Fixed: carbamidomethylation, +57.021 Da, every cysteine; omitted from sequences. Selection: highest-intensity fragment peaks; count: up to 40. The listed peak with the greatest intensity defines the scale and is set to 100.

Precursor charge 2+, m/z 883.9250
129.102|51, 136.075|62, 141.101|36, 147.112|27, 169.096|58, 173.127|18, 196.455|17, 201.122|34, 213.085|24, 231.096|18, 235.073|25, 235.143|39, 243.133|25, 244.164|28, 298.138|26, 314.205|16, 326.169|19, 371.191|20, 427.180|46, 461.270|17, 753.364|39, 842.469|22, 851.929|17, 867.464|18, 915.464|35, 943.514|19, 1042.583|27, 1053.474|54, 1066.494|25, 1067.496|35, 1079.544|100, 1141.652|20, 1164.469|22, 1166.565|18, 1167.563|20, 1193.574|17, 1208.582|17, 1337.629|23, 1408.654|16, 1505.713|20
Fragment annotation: y1 = 147.112, y4 = 461.270, y9 = 1053.474, y10 = 1166.565, b2 = 231.096, y1-H2O = 129.102, b2-H2O = 213.085, b3-H2O = 326.169, y10 isotope = 1167.563
ID: ETLEQLSEFNDSLNK, very likely, 90%
Modifications: none; Monoisotopic mass: 1765.8370 Da; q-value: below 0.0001; Protein match: Leucine zipper and CTNNBIP1 domain containing (LZIC, A0A671UQC6); Position in protein: 48-62; Taxon: Sparus aurata

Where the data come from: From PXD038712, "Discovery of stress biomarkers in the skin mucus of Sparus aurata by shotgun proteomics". Material from Sparus aurata was analysed. Experimental condition: material: skin mucus; treatment: repeated net-handling. The protease used was trypsin. Note that the instrument was Q Exactive.